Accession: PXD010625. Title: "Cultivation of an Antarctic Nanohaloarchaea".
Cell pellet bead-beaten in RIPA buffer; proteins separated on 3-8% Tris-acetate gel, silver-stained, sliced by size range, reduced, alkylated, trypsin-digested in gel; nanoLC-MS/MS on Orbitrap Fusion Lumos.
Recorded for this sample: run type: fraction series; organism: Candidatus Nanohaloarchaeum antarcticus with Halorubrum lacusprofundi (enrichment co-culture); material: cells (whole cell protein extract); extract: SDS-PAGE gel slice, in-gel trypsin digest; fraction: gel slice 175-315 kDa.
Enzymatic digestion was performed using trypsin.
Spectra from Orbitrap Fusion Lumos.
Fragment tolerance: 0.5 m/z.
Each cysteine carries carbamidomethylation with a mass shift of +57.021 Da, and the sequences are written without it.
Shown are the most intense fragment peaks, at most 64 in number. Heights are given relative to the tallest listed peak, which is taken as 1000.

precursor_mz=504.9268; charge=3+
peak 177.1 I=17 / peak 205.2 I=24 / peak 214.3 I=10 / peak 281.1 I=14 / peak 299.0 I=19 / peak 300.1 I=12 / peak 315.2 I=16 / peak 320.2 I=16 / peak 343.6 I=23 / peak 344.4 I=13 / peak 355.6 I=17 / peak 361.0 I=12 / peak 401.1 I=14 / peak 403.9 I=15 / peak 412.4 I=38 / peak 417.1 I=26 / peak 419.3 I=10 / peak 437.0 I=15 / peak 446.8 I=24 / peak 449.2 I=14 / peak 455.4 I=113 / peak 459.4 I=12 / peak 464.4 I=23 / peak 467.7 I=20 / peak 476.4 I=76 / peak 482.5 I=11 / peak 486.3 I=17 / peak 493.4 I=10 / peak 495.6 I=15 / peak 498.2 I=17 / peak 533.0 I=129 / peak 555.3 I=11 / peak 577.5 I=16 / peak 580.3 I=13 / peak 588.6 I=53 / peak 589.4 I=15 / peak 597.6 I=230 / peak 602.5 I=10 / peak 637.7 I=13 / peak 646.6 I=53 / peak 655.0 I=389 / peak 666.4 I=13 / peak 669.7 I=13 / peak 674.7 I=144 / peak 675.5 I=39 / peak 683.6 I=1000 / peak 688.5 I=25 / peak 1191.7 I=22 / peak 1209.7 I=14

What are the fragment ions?
y6(2+) at 412.4, y7(2+) +Q at 476.4, y8(2+) +L at 533.0, y9(2+) +E at 597.6, y10(2+) +D at 655.0, y11(2+) +G at 683.6, b2 +FG at 205.2, y9-18(2+) at 588.6, y11-18(2+) or y11-17(2+) at 674.7

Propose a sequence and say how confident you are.
1) FGDELQNHQLRR: very high, 99%

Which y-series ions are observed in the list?
y6, y7, y8, y9, y10 and y11.